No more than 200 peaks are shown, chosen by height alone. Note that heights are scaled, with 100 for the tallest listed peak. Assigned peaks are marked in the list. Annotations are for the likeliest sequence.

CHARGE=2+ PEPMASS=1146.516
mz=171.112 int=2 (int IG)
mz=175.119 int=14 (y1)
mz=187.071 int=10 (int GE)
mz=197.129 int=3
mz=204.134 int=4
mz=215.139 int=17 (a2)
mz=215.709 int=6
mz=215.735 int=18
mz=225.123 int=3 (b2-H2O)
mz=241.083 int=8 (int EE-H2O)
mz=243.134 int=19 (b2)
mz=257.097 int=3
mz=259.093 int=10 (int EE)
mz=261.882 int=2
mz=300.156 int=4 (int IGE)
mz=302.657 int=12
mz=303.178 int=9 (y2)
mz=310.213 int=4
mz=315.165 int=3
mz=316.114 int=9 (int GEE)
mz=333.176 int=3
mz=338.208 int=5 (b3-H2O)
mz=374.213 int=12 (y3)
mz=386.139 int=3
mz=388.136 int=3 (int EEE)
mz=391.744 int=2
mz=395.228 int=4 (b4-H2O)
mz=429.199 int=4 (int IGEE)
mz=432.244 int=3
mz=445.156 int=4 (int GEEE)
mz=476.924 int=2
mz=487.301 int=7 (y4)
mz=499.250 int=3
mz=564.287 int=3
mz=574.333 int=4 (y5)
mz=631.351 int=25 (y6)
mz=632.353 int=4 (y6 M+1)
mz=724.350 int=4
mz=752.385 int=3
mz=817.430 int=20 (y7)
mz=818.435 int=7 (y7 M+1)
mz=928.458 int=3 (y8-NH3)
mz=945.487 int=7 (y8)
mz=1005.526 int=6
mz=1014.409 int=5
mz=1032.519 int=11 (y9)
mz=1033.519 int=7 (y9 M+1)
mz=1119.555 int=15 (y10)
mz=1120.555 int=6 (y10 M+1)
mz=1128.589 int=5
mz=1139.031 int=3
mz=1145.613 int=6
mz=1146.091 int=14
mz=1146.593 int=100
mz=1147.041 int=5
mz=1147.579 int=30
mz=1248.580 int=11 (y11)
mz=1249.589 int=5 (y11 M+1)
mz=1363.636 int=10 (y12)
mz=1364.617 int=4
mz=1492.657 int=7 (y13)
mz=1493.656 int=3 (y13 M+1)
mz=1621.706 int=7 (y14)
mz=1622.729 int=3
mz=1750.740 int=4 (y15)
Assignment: ELIGEEEEDESSQWGSLAQR
Chance of being right: 0.99
Modifications: none | Elemental formula: C95H146N26O40 | Monoisotopic mass: 2291.0190 Da | Backbone bonds with an ion: 16 of 19 | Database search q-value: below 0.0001 | Organism: Echinococcus multilocularis | Observed mass: 2291.017 Da | Order not fixed by the main ion series: E1-L2, I3-E5

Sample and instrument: Organism of origin: Echinococcus multilocularis. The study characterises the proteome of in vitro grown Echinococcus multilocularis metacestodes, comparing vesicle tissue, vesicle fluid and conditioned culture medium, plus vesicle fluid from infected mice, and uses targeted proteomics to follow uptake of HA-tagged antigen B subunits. Sample details: material: metacestode vesicle tissue; method: nanoLC C18, Q Exactive, data-dependent label-free. Proteins were proteolysed with trypsin. Fragmented by HCD.